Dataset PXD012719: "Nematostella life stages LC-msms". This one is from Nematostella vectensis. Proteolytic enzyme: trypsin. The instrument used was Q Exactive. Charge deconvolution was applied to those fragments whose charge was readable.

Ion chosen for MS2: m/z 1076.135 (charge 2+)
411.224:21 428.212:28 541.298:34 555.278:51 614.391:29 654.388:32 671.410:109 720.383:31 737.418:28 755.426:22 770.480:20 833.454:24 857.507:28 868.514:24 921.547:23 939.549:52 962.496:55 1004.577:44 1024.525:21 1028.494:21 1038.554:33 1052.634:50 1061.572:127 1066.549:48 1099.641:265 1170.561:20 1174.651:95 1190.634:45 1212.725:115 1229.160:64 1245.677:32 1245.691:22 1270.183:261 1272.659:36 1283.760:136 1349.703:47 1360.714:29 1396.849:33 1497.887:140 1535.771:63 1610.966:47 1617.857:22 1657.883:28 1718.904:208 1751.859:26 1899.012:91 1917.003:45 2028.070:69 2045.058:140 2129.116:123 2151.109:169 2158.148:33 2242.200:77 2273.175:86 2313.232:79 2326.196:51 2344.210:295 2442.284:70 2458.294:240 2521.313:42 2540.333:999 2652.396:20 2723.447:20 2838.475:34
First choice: LEGQLITLALPLTDQVSVIK (probable)
Chemical formula: C98H171N23O30
Observed mass: 2150.255 Da
Order taken from the database: L1-Q4, P11-K20
Annotated peaks:
* 1099.641 = y10
* 1212.725 = y11 +L
* 1283.760 = y12 +A
* 1396.849 = y13 +L
* 1497.887 = y14 +T
* 1610.966 = y15 +I
* 428.212 = b4
* 541.298 = b5 +L
* 654.388 = b6 +I
* 755.426 = b7 +T
* 868.514 = b8 +L
* 939.549 = b9 +A
* 1052.634 = b10 +L
* 737.418 = b7-18
* 921.547 = b9-18